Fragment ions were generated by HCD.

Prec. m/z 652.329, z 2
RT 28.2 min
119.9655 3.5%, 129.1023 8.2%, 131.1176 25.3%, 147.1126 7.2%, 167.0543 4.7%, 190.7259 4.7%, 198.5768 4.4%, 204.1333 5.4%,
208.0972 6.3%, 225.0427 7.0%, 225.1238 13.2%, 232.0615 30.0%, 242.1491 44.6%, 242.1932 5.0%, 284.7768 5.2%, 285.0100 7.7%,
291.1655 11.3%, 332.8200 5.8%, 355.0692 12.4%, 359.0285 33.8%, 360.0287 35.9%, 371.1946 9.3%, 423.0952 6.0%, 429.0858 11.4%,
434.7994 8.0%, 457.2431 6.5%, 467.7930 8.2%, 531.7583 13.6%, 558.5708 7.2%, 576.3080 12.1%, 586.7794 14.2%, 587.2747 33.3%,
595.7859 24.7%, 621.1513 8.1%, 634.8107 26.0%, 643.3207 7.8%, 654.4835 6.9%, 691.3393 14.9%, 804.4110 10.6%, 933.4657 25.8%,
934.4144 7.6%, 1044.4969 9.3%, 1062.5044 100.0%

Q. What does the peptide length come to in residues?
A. Peptide length = 11 residues.

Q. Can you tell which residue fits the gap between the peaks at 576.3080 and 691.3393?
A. The two peaks differ by 115.0313; this matches aspartate (D), residue mass 115.0269.

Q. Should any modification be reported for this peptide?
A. Negative.

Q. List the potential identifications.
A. {"LQEEIDRESGK": "99%"}

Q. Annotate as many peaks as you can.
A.
m/z 1062.5044: y9
m/z 242.1491: b2
m/z 587.2747: y10-NH3^2
m/z 933.4657: y8
m/z 595.7859: y10^2
m/z 691.3393: y6
m/z 586.7794: y10-H2O^2
m/z 531.7583: y9^2
m/z 225.1238: b2-NH3
m/z 576.3080: y5
m/z 291.1655: y3
m/z 804.4110: y7
m/z 371.1946: b3
m/z 1044.4969: y9-H2O
m/z 129.1023: y1-H2O
m/z 643.3207: precursor-H2O^2
m/z 147.1126: y1
m/z 204.1333: y2

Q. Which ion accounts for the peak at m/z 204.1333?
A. It is y2 at m/z 204.1333: the last 2 residues (GK), charge 1+.

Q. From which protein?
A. Lysine-rich nucleolar protein 1 (KNOP1, Q1ED39), residues 335 to 345.

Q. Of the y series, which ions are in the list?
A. y1, y2, y3, y5, y6, y7, y8, y9 and y10.